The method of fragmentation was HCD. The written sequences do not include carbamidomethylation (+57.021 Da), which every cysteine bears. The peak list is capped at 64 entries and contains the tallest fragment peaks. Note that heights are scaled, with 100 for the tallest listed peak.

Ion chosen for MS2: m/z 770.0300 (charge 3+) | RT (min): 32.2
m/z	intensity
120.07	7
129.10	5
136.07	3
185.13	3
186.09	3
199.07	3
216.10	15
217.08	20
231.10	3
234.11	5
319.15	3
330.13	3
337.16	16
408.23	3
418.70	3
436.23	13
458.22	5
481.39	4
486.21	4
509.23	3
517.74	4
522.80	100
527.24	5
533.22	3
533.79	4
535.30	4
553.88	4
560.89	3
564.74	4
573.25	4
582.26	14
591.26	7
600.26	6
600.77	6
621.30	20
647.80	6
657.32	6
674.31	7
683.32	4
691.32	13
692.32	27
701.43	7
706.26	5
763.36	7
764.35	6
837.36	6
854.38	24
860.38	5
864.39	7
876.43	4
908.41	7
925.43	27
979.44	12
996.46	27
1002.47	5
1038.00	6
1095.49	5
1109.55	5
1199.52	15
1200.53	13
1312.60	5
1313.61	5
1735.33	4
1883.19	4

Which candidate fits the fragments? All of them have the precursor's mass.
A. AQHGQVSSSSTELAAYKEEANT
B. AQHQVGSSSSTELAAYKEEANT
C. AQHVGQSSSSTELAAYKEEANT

C.

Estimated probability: 99%
Explained peaks:
120.07: y1
136.07: imm(Y)
185.13: int. LA
186.09: int. GQ
216.10: y2-H2O
217.08: y2-NH3
231.10: int. TE
234.11: y2
319.15: b3-H2O
330.13: int. EEA
337.16: b3
418.70: y7-H2O²⁺
436.23: b4
527.24: b11-NH3²⁺
591.26: b12-H2O²⁺
600.26: b12²⁺
600.77: b12²⁺+i
647.80: b13-H2O²⁺
674.31: y6-NH3
683.32: b14-H2O²⁺
691.32: y6
692.32: b14²⁺
764.35: p-NH3³⁺
837.36: y7-NH3
854.38: y7
864.39: b9-H2O
908.41: y17²⁺
925.43: y8
979.44: y9-NH3
996.46: y9
1002.47: b19²⁺
1038.00: b20²⁺
1109.55: y10
1199.52: b12
1312.60: b13
1313.61: b13+i